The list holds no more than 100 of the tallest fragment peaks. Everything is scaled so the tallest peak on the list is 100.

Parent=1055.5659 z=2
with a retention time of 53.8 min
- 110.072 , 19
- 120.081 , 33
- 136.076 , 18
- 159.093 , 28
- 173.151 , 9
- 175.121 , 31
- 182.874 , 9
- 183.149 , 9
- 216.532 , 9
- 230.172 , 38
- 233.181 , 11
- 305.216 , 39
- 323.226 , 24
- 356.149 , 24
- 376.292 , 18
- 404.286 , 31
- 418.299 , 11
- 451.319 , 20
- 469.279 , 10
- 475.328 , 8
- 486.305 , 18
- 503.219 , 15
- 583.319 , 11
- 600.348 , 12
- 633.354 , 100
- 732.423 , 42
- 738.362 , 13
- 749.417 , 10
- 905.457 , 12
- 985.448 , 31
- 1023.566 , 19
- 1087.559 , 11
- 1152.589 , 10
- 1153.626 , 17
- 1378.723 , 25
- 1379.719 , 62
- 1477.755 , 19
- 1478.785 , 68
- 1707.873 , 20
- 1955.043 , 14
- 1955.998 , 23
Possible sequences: {"[TMTpro]-VNDVPEEFLYNPLTR": 0.99}
Precursor mass error: +5.0 ppm; Share of listed intensity explained: 51%; Bonds covered: 8 of 14; From protein: SEC24 homolog B, COPII coat complex component (Sec24b, Q80ZX0); Neutral mass: 2109.117 Da
Explained peaks: 633.354 is b(3) | 732.423 is b(4) | 305.216 is whole tag | 120.081 is imm. F | 175.121 is y(1) | 404.286 is b(1) | 1378.723 is y(11) | 356.149 is int(PEE) | 1023.566 is y(8) | 1477.755 is y(12) | 376.292 is a(1) | 136.076 is imm. Y | 486.305 is y(4) | 503.219 is int(PEEF) | 600.348 is y(5) | 1087.559 is b(7) | 583.319 is y(5)-NH3 | 1152.589 is y(9) | 469.279 is y(4)-NH3

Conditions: The sample was obtained from Mus musculus. The sample: material: medial prefrontal cortex. The peptides result from digestion with trypsin. What were the spectra measured on? Orbitrap Fusion Lumos.